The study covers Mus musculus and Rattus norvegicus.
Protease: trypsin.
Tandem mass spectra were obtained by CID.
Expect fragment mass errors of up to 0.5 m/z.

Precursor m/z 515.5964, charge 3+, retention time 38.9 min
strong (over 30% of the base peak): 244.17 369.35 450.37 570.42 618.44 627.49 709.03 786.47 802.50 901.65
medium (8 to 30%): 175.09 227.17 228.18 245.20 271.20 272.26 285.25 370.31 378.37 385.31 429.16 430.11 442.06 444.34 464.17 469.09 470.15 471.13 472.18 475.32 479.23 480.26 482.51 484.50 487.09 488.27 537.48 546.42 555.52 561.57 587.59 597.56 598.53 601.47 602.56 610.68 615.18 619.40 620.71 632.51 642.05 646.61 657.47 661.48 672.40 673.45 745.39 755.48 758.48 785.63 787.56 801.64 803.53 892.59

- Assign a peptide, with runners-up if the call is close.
  KYNPTWHC[+71.0371]IVGR, 90%

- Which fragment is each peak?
  175.09: y1 | 378.37: y6²⁺ | 444.34: y4 | 464.17: b7²⁺ | 570.42: y9²⁺ | 618.44: y5 | 619.40: y5+i | 627.49: y10²⁺ | 657.47: b10²⁺ | 709.03: y11²⁺ | 755.48: y6

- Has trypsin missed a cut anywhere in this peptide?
  1 found, after K1.